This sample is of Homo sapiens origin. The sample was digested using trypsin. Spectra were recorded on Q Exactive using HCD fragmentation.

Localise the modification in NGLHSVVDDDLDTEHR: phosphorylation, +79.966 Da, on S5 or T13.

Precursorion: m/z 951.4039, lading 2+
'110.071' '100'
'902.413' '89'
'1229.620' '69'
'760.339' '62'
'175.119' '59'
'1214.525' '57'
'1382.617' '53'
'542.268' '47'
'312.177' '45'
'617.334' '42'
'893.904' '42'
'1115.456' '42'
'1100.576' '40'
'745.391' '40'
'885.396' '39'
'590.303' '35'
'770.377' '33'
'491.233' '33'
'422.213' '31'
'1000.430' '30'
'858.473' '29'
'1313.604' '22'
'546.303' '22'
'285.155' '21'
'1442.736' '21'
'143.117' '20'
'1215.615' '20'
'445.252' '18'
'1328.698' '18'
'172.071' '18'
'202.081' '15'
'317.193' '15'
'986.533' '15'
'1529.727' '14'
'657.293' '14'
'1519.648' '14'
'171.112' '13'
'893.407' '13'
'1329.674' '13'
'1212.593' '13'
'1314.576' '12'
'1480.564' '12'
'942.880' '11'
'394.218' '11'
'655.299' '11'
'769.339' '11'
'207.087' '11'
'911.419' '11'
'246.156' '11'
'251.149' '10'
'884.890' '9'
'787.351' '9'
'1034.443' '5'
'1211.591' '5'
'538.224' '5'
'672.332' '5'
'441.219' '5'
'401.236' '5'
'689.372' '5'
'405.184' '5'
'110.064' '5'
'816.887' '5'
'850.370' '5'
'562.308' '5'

The modified residue is S5: NGLHS[Phospho]VVDDDLDTEHR. Compatible with y4 at 542.268, y9 at 1115.456 and y10 at 1214.525: S5. Not compatible: T13.

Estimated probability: 0.99
Annotation:
  110.071 H immonium
  143.117 int GL-CO
  171.112 int GL
  172.071 b2
  175.119 y1
  251.149 int LH
  285.155 b3
  312.177 y2
  394.218 a4
  405.184 b4-NH3
  422.213 b4
  441.219 y3
  491.233 b5-H3PO4
  542.268 y4
  590.303 b6-H3PO4
  657.293 y5
  689.372 b7-H3PO4
  760.339 y13-H3PO4^2
  769.339 b7-H2O
  770.377 y6
  787.351 b7
  816.887 y14-H3PO4^2
  885.396 y7
  902.413 precursor-H3PO4^2
  1000.430 y8
  1034.443 b10-H3PO4
  1115.456 y9
  1214.525 y10
  1313.604 y11
  1382.617 y12-H3PO4